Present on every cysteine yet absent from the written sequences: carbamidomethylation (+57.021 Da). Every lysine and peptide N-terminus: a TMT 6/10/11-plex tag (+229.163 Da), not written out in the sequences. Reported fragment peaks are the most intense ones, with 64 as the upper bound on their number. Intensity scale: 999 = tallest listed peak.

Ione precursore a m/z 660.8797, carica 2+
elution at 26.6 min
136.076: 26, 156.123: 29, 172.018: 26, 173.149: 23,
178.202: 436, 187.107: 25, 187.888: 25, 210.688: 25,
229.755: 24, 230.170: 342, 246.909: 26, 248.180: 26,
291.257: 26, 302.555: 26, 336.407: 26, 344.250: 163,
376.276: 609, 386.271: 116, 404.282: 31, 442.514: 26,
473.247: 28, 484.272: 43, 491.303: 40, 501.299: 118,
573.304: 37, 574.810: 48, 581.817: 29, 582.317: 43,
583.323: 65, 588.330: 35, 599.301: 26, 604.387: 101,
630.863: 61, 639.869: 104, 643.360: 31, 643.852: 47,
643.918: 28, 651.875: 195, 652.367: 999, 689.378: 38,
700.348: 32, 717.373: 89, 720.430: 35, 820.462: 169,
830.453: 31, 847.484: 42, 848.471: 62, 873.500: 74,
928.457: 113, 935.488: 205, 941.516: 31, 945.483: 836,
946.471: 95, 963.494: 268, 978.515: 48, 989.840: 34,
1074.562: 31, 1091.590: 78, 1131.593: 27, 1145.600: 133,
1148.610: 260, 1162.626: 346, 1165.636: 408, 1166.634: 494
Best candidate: RDSELDK
ID confidence: 99%
Mods: only the fixed ones; Intensity explained: 51%; Bonds covered: 6 of 6; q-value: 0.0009; Protein: Protein phosphatase 1B (Ppm1b, P36993); Position in protein: 308-314; Species: Mus musculus; Measured neutral mass: 1319.745 Da; Stretches of unproven order: none
Assignments:
mz,ion
376.276,y1
491.303,y2
604.387,y3
820.462,y5
935.488,y6
386.271,b1
501.299,b2
588.330,b3
717.373,b4
830.453,b5
945.483,b6
473.247,b6(2+)
484.272,b2-NH3
700.348,b4-NH3
928.457,b6-NH3
689.378,a4
651.875,prec-H2O(2+)
652.367,prec-NH3(2+)
230.170,cleaved tag

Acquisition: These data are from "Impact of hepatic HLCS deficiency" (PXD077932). The sample was obtained from Mus musculus. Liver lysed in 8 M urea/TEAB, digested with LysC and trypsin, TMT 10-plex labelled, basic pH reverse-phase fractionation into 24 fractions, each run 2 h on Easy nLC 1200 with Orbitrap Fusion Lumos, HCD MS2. The sample: run type: fraction series; material: liver; genotype: Hlcs floxed; time: 24 h fasted; tmt mix: eGFP-injected control and iCre-injected Hlcs liver knockout; fraction: 23. The protease here was trypsin. Peptides were fragmented with HCD and the spectra were recorded on Orbitrap Fusion Lumos.